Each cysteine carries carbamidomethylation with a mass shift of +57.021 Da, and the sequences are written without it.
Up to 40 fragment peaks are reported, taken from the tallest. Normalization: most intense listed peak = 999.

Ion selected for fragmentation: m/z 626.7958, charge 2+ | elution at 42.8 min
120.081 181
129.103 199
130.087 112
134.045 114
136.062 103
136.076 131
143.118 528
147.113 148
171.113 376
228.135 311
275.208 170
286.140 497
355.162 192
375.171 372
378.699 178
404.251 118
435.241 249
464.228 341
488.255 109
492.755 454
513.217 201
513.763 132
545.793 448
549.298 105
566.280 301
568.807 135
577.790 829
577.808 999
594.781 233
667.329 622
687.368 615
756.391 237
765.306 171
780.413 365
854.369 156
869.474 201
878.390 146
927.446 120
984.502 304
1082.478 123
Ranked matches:
1. GLDLS(ph)PADEKK - 0.99
Mods: phosphorylation on S5; Elemental formula: C50H86N13O22P; Source protein: Neurofilament medium polypeptide (NEFM, P07197); Taxon: Homo sapiens; Observed mass: 1251.577 Da
Assigned peaks: 147.113 is y1+; 275.208 is y2+; 404.251 is y3+; 687.368 is y6+; 854.369 is y7+; 1082.478 is y9+; 171.113 is b2+; 286.140 is b3+; 129.103 is y1-H2O+; 130.087 is y1-NH3+; 756.391 is y7-H3PO4+; 378.699 is y7-H3PO4++; 869.474 is y8-H3PO4+; 435.241 is y8-H3PO4++; 984.502 is y9-H3PO4+; 492.755 is y9-H3PO4++; 549.298 is y10-H3PO4++; 143.118 is a2+; 577.808 is precursor-H3PO4++

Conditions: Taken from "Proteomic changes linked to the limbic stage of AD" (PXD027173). Organism(s): Homo sapiens. Recorded for this sample: material: brain tissue, entorhinal cortex; clinical group: Alzheimer's disease (Braak stage III-IV); extract: Fe(III)-IMAC phosphopeptide enrichment. Digestion of the proteins employed trypsin. Instrument: Q Exactive HF, HCD.